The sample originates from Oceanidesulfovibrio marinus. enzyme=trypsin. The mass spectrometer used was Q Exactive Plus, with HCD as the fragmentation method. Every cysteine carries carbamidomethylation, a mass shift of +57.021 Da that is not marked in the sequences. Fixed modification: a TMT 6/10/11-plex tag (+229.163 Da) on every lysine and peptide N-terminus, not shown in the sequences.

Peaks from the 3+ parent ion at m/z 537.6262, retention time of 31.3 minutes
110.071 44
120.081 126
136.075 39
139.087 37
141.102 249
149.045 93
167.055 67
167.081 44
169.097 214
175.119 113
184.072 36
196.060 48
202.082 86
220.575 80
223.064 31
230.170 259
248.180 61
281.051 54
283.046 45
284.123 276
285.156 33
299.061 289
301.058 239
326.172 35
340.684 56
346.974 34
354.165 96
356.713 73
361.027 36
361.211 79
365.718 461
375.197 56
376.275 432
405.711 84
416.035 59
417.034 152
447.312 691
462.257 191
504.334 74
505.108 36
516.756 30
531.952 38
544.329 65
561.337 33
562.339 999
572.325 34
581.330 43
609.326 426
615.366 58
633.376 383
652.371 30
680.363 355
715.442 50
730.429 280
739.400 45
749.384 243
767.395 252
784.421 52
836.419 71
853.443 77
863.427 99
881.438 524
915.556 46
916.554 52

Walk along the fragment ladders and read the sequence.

Precursor m/z = 537.6262, charge = 3+, neutral mass = 1609.857 Da.

y ladder (C-terminus first), start = water + proton (19.018):
y1 376.275: +357.257 = K(+229.16)
y2 447.312: +71.037 = A
y3 562.339: +115.027 = D
y4 633.376: +71.037 = A
y5 730.429: +97.053 = P
How far from the last y ion to MH+? 880.44 = residues not identified by this step

b ions, from the N-terminus, starting at a proton (1.007):
b1 361.211: +360.204 = M with the terminal +229.16
b2 462.257: +101.046 = T
b3 609.326: +147.069 = F
b4 680.363: +71.037 = A
b5 767.395: +87.032 = S
b6 881.438: +114.043 = N

This spectrum was matched to MTFASNPADAK, which has a computed mass of 1609.854 Da.

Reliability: very strong
Annotated peaks: 120.081 -> imm F; 141.102 -> int(PA-28); 169.097 -> int(PA); 184.072 -> int(SN-18); 202.082 -> int(SN); 230.170 -> whole tag; 284.123 -> int(PAD); 356.713 -> y5-18(2+); 361.211 -> b1; 365.718 -> y5(2+); 376.275 -> y1; 447.312 -> y2; 462.257 -> b2; 531.952 -> parent-17(3+); 544.329 -> y3-18; 562.339 -> y3; 581.330 -> a3; 609.326 -> b3; 615.366 -> y4-18; 633.376 -> y4; 652.371 -> a4; 680.363 -> b4; 730.429 -> y5; 739.400 -> a5; 749.384 -> b5-18; 767.395 -> b5; 853.443 -> a6; 863.427 -> b6-18; 881.438 -> b6